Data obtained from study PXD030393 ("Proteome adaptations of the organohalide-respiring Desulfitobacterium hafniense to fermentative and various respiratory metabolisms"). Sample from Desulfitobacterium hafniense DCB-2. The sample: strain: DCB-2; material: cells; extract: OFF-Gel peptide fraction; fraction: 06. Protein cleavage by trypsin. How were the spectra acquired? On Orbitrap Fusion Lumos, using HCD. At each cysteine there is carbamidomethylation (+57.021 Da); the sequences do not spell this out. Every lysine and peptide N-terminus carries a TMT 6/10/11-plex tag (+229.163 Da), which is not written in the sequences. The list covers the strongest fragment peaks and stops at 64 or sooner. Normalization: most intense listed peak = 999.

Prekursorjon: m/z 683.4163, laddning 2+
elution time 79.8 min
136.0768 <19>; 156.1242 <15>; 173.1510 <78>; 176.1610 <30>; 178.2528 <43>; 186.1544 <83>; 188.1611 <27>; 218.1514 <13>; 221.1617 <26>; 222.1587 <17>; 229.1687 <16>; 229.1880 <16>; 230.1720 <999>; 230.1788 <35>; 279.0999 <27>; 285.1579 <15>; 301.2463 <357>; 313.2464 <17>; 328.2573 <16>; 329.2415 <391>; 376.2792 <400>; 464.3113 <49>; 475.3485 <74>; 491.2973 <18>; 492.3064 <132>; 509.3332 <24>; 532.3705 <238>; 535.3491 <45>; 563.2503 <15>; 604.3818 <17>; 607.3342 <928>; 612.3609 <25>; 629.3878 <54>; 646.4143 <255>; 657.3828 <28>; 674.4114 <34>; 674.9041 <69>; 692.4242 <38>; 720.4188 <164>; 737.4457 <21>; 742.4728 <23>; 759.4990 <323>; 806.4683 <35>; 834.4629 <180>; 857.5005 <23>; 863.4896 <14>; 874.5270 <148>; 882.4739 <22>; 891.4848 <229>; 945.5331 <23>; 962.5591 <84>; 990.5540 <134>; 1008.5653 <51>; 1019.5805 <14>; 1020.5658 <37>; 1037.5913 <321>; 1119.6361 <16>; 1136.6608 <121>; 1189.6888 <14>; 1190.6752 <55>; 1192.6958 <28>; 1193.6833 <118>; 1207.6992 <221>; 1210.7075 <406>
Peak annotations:
m/z 376.28: y1 +K
m/z 475.35: y2 +V
m/z 532.37: y3 +G
m/z 646.41: y4 +N
m/z 759.50: y5 +I
m/z 874.53: y6 +D
m/z 1037.59: y7 +Y
m/z 329.24: b1 +V
m/z 492.31: b2 +Y
m/z 607.33: b3 +D
m/z 720.42: b4 +I
m/z 834.46: b5 +N
m/z 891.48: b6 +G
m/z 990.55: b7 +V
m/z 629.39: y4-NH3
m/z 742.47: y5-NH3
m/z 857.50: y6-NH3
m/z 1019.58: y7-H2O
m/z 1020.57: y7-NH3
m/z 301.25: a1
m/z 464.31: a2
m/z 692.42: a4
m/z 806.47: a5
m/z 863.49: a6
m/z 962.56: a7
m/z 674.41: precursor-H2O++
m/z 674.90: precursor-NH3++
m/z 279.10: int YD
m/z 285.16: int ING
m/z 136.08: imm(Y)
m/z 230.17: tag ion
Best hit: VYDINGVK
Estimated probability: 0.99
PTMs: only the fixed ones | Molecular formula: C57[13C]8H106N12[15N]2O17 | Matched intensity: 77% | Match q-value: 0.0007 | Protein match: [methyl-Co(III) glycine betaine-specific corrinoid protein]--tetrahydrofolate methyltransferase (mtgA, Q24SP6) | Termini: one end was not made by the enzyme